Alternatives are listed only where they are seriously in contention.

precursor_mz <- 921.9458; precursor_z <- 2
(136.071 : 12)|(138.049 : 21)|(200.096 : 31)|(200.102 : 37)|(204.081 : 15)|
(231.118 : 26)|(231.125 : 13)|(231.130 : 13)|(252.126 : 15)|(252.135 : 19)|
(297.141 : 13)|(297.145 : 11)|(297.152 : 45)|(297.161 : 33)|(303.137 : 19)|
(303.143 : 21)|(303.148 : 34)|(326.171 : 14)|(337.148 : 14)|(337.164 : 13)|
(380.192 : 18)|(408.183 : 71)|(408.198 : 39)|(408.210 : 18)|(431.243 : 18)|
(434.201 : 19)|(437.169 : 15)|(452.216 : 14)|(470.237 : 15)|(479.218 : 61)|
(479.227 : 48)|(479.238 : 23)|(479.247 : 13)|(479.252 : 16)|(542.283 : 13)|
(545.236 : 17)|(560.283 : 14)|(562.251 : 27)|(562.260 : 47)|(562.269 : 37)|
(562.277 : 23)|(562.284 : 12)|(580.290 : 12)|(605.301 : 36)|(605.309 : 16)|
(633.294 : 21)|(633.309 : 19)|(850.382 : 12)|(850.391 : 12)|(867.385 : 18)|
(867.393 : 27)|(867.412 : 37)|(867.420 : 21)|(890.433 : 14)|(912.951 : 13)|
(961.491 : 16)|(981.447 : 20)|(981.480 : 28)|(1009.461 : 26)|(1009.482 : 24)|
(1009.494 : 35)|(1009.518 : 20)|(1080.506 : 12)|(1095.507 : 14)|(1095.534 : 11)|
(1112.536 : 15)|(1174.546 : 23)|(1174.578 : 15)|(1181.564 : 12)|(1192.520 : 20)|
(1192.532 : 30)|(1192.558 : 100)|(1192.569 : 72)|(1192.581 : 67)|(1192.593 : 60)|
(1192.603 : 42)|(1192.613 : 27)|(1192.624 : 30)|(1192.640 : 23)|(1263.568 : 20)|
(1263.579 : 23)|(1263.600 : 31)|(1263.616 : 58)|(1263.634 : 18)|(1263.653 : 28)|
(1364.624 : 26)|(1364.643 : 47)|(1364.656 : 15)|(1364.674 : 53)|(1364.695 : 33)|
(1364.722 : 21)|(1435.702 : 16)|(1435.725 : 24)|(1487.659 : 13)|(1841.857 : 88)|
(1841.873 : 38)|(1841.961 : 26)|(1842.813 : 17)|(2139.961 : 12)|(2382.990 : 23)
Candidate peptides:
  (-17.03)-QPAQATAPLDSGYEKHF	0.99
Elemental formula: C83H119N21O27
Monoisotopic mass: 1841.8584 Da
Backbone bonds with an ion: 9 of 16
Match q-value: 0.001
Protein's organism: Homo sapiens
Precursor neutral mass: 1841.877 Da
Residues whose order the peaks leave open: Q1-Q4, L9-D10, S11-Y13, H16-F17
Annotation: {"252.135": "a3", "297.152": "int(PAQ)", "303.143": "y2", "326.171": "int(PLD)", "380.192": "a4", "408.183": "b4", "431.243": "y3", "437.169": "int(SGYE)", "479.227": "b5", "542.283": "y4-H2O", "560.283": "y4", "562.260": "b6-H2O", "580.290": "b6", "633.294": "b7-H2O", "850.382": "y7-NH3", "867.393": "y7", "912.951": "prec-H2O 2+", "1095.507": "y9", "1174.546": "y10-H2O", "1192.558": "y10", "1263.600": "y11", "1364.643": "y12", "1435.702": "y13"}

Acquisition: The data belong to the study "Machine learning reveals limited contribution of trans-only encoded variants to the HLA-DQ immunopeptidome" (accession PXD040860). The sample comes from Homo sapiens. Recorded for this sample: run type: fraction series; strain: IHW09060; material: HLA-homozygous B lymphoblastoid cells; medium: RPMI with 15% fetal bovine serum and sodium pyruvate; extract: HLA-DQ-bound peptides (SPVL3 antibody affinity eluate); fraction: RP-HPLC fraction 20. No enzymatic digestion preceded the measurement of these peptides. For these measurements the instrument was TripleTOF 5600.